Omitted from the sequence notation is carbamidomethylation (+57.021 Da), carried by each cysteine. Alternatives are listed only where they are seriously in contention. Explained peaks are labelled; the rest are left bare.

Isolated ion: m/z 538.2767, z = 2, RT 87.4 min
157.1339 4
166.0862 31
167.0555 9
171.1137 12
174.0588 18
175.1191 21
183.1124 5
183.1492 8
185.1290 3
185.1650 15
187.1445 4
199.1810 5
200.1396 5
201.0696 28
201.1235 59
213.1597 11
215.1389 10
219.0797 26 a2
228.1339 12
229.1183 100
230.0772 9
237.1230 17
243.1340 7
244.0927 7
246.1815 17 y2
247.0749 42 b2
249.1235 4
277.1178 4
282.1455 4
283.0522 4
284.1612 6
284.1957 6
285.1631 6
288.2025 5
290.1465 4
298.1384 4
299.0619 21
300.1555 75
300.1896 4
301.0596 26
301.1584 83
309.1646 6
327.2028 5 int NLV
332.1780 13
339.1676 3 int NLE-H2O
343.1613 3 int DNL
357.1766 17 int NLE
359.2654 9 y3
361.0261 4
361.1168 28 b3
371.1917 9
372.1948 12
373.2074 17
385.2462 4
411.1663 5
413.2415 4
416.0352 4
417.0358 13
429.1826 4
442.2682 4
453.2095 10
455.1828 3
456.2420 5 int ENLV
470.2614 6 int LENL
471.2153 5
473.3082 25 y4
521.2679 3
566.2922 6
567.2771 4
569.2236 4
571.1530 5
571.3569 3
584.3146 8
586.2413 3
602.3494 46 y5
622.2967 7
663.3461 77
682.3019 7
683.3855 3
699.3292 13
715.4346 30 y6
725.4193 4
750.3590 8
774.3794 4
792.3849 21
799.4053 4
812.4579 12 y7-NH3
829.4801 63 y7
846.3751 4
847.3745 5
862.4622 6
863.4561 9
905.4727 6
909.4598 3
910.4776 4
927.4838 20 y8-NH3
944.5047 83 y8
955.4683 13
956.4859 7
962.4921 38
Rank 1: MDNLENLVK (near certain, 99%)
Theoretical neutral mass: 1074.5379 Da | Precursor error: +0.8 ppm | Share of listed intensity explained: 30% | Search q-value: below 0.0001 | Source protein: Peptide maturation (pmbA, O67719) | Residues: 1-9 | Residues the ladder does not order: V8-K9
Likely co-fragmented peptide: IGIEPIYDR, charge 2, m/z 538.29; its peaks: 171.1137 -> b2; 175.1191 -> y1; 284.1957 -> b3; 290.1465 -> y2; 413.2415 -> b4; 453.2095 -> y3; 566.2922 -> y4; 663.3461 -> y5; 792.3849 -> y6; 905.4727 -> y7; 962.4921 -> y8

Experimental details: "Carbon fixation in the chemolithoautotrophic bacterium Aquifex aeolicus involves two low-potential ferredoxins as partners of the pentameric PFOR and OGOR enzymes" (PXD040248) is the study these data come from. Sample source (organism): Aquifex aeolicus. Sample conditions: strain: VF5; material: cells; medium: SME mineral medium with thiosulfate under H2/CO2; time: late exponential phase; extract: total protein extract (5% SDS), S-Trap digestion. enzyme=trypsin. For these measurements the instrument was Q Exactive and fragmentation was done by HCD.